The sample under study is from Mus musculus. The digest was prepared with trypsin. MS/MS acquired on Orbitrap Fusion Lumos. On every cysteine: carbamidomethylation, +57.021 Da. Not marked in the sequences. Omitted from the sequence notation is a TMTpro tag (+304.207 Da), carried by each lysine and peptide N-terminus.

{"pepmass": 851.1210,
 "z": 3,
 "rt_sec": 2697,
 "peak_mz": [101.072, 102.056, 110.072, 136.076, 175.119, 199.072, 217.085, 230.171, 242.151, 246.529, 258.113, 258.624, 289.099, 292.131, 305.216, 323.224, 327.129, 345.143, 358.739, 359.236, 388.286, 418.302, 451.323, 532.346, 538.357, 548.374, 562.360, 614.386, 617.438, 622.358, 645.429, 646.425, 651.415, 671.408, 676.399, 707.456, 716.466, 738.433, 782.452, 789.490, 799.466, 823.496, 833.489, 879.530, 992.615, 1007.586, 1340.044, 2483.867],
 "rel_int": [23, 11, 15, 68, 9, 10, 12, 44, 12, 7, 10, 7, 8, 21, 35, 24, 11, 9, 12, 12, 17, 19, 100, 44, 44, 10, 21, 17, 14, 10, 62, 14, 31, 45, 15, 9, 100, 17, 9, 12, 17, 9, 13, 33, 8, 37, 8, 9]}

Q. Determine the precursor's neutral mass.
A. 2550.341 Da, obtained as 3 × (m/z − 1.00728).

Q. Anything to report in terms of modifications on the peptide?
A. No.

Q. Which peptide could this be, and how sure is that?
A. LNIAYQIGASEQCQGYK
ID confidence: 99%

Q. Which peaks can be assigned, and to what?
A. 101.072 is Imm-Q; 102.056 is Imm-E; 136.076 is Imm-Y; 199.072 is internal-SE-H2O; 217.085 is internal-SE; 242.151 is internal-QI; 289.099 is internal-QC; 292.131 is internal-YQ; 305.216 is cleaved tag; 327.129 is internal-SEQ-H2O; 345.143 is internal-SEQ; 418.302 is b1; 451.323 is y1; 532.346 is b2; 614.386 is y2; 617.438 is a3; 645.429 is b3; 671.408 is y3; 716.466 is b4; 799.466 is y4; 879.530 is b5; 1007.586 is b6